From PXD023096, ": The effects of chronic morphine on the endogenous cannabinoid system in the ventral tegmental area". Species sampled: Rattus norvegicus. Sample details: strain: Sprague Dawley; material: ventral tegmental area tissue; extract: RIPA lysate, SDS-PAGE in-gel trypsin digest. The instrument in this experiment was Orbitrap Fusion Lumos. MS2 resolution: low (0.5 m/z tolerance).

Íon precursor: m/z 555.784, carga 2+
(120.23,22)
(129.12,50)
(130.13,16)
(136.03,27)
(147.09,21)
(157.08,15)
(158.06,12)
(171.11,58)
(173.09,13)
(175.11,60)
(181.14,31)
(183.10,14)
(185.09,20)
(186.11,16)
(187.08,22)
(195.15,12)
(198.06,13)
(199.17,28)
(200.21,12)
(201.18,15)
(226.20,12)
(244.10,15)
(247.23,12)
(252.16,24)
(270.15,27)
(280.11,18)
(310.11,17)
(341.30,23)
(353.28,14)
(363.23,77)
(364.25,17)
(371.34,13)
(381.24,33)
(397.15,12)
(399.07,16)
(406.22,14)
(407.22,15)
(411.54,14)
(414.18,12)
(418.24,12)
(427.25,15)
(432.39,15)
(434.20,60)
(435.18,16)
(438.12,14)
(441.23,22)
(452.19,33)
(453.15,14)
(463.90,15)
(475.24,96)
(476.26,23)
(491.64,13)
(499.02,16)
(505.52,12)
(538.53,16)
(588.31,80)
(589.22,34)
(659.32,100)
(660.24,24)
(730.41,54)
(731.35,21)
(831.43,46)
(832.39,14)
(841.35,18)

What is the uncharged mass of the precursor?
1109.553 Da, which is the difference m/z − 1.00728 multiplied by 2.

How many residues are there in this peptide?
Residues: 11.

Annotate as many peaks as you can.
- 175.11: y1 +R
- 418.24: y3 +QD
- 475.24: y4 +G
- 588.31: y5 +L
- 659.32: y6 +A
- 730.41: y7 +A
- 831.43: y8 +T
- 183.10: b2 +[Ammonia-loss]-QA
- 280.11: b3 +P
- 381.24: b4 +T
- 452.19: b5 +A
- 157.08: y1-H2O
- 363.23: b4-H2O
- 434.20: b5-H2O
- 252.16: a3
- 353.28: a4
- 453.15: b5 iso1
- 476.26: y4 iso1
- 589.22: y5 iso1
- 660.24: y6 iso1
- 731.35: y7 iso1
- 832.39: y8 iso1

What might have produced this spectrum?
  [Ammonia-loss]-QAPTAALGQDR	near certain

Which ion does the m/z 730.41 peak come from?
m/z 730.41 is y7: the last 7 residues (AALGQDR), charge 1+.